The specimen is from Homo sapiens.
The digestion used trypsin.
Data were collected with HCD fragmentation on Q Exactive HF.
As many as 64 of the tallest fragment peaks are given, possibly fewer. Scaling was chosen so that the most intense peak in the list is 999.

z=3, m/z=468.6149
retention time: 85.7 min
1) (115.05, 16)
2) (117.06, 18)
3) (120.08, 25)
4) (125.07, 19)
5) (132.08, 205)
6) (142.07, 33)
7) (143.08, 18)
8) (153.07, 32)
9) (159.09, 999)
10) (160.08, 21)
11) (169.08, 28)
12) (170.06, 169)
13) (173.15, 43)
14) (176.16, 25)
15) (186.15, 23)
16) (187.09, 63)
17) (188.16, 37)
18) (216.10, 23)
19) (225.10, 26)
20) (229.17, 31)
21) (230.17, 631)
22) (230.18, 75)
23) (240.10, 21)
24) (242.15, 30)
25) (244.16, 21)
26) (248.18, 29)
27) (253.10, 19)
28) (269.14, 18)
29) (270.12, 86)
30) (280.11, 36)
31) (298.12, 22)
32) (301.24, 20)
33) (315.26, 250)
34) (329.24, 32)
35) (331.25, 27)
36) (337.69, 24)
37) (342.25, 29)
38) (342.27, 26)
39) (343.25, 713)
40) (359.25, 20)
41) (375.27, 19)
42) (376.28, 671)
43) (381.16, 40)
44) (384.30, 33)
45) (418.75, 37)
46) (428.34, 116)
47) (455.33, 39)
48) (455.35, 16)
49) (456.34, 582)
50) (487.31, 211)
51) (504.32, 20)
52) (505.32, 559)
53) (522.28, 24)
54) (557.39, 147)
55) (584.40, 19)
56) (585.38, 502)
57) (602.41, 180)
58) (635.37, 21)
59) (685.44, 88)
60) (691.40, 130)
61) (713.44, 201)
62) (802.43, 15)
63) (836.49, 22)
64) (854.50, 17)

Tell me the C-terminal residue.
That is lysine (K).

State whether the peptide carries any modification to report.
Yes, this peptide carries a TMT 6/10/11-plex tag on the N-terminus and a TMT 6/10/11-plex tag on K7.

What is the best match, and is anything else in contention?
(tmt)-LLEQWEK(tmt) (secure, 98%)

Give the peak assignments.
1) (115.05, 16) ?
2) (117.06, 18) ?
3) (120.08, 25) ?
4) (125.07, 19) ?
5) (132.08, 205) ?
6) (142.07, 33) ?
7) (143.08, 18) ?
8) (153.07, 32) ?
9) (159.09, 999) immonium W
10) (160.08, 21) ?
11) (169.08, 28) ?
12) (170.06, 169) ?
13) (173.15, 43) ?
14) (176.16, 25) ?
15) (186.15, 23) ?
16) (187.09, 63) ?
17) (188.16, 37) ?
18) (216.10, 23) ?
19) (225.10, 26) ?
20) (229.17, 31) ?
21) (230.17, 631) whole tag
22) (230.18, 75) ?
23) (240.10, 21) ?
24) (242.15, 30) ?
25) (244.16, 21) y2-H2O^2+
26) (248.18, 29) ?
27) (253.10, 19) ?
28) (269.14, 18) ?
29) (270.12, 86) ?
30) (280.11, 36) ?
31) (298.12, 22) ?
32) (301.24, 20) ?
33) (315.26, 250) a1
34) (329.24, 32) ?
35) (331.25, 27) ?
36) (337.69, 24) y3-NH3^2+
37) (342.25, 29) ?
38) (342.27, 26) ?
39) (343.25, 713) b1
40) (359.25, 20) y1-NH3
41) (375.27, 19) ?
42) (376.28, 671) y1
43) (381.16, 40) ?
44) (384.30, 33) ?
45) (418.75, 37) ?
46) (428.34, 116) a2
47) (455.33, 39) ?
48) (455.35, 16) ?
49) (456.34, 582) b2
50) (487.31, 211) y2-H2O
51) (504.32, 20) ?
52) (505.32, 559) y2
53) (522.28, 24) ?
54) (557.39, 147) a3
55) (584.40, 19) ?
56) (585.38, 502) b3
57) (602.41, 180) ?
58) (635.37, 21) ?
59) (685.44, 88) a4
60) (691.40, 130) y3
61) (713.44, 201) b4
62) (802.43, 15) y4-NH3
63) (836.49, 22) ?
64) (854.50, 17) ?

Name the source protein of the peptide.
LRP chaperone MESD (MESD, Q14696), residues 66 to 72 (shared; other genes: 1).

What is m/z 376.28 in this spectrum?
The signal at m/z 376.28 corresponds to y1, namely the last residue (K), charge 1+.

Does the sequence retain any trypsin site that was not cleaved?
None present.

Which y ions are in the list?
y1, y2 and y3.